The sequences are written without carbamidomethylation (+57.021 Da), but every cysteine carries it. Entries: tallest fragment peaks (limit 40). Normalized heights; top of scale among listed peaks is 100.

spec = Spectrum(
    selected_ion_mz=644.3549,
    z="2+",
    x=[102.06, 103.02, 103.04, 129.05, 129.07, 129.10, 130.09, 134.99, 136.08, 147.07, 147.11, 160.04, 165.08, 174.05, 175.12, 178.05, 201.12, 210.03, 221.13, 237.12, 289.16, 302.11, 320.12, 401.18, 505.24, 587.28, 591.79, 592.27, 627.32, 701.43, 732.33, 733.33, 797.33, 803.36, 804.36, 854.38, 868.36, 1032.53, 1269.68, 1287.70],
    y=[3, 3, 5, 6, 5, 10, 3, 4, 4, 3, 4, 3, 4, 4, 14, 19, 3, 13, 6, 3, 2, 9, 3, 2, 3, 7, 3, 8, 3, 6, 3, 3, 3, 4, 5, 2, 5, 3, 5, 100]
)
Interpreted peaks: [(175.12, "y1"), (289.16, "y2"), (701.43, "y6"), (1032.53, "y9"), (587.28, "b5"), (1287.70, "parent")]
Likeliest peptide: VRTDDSVLLNR (0.90)
Molecular formula: C53H94N18O19
Mass error: +0.8 ppm
Explained intensity: 45%
Bonds covered: 4 of 10
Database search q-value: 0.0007
Protein: Nucleoporin NDC1 (NDC1, P32500)
Residues: 407-417
Neutral mass: 1286.695 Da

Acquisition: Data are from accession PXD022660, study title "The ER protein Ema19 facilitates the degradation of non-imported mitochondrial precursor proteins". Species in the dataset: Chlamydomonas reinhardtii and Saccharomyces cerevisiae. Yeast grown in full glucose medium, glass-bead lysis, GFP-Trap pull-down, on-bead trypsin digest, C18 stage tips; 30 cm C18 column, 90 min gradient, Q Exactive HF, data-dependent top15 HCD. Recorded for this sample: material: cell lysate; medium: full medium with 2% glucose; extract: GFP-Trap co-immunoprecipitation, on-bead tryptic digest. Proteolysis was carried out with trypsin. The measurements were made on Q Exactive HF. Fragment m/z values are singly charged equivalents where a charge could be assigned, and as recorded otherwise.